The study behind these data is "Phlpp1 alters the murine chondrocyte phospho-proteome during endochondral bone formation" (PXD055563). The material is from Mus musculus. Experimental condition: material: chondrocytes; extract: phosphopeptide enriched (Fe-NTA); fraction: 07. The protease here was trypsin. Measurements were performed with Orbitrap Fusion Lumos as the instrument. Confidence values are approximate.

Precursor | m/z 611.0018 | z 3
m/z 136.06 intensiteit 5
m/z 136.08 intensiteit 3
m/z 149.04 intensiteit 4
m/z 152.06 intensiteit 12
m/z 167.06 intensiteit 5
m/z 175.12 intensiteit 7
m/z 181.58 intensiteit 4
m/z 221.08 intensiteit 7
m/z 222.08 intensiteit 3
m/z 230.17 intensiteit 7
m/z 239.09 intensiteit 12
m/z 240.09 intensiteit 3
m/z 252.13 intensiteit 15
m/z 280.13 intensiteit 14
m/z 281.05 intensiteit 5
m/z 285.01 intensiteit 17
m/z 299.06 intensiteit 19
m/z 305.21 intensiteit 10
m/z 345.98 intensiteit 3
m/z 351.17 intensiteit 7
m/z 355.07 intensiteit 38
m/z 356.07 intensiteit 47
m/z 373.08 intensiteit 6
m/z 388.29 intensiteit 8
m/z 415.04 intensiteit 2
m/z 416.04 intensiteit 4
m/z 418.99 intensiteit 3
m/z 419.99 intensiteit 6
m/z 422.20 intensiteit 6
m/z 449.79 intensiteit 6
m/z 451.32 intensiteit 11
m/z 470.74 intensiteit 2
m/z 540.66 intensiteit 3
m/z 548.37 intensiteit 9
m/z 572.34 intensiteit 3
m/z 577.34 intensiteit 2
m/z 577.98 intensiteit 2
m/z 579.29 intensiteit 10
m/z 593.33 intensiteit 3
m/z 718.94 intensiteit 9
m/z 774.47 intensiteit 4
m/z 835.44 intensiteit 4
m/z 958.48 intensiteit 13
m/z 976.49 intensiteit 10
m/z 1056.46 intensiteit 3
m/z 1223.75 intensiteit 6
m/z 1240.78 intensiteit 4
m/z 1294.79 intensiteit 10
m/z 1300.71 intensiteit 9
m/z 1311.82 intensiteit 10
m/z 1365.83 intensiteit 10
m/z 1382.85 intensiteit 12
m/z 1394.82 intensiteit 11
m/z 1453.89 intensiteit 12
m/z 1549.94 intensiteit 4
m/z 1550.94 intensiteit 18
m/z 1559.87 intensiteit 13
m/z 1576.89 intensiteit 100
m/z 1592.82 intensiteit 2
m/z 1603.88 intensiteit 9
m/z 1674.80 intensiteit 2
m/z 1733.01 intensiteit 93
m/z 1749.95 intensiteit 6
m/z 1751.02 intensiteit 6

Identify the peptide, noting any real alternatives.
(+42.01)-AS(+79.97)PAAASVRPPRPK(+304.21)
Certainty: very strong

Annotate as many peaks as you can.
m/z 1550.94: y12+
m/z 280.13: b3-H3PO4+
m/z 1382.85: y10+
m/z 1453.89: y11+
m/z 451.32: y1+
m/z 1311.82: y9+
m/z 305.21: intact tag
m/z 1294.79: y9-NH3+
m/z 1365.83: y10-NH3+
m/z 718.94: y11-NH3++
m/z 548.37: y2+
m/z 351.17: b4-H3PO4+
m/z 422.20: b5-H3PO4+
m/z 449.79: y5++
m/z 1223.75: y8-NH3+
m/z 281.05: b2+
m/z 835.44: b9-H3PO4+
m/z 1240.78: y8+
m/z 593.33: b12-H3PO4++

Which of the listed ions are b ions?
b2.

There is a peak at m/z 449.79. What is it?
The signal at m/z 449.79 is annotated y5++: the last 5 residues (PPRPK), charge 2+.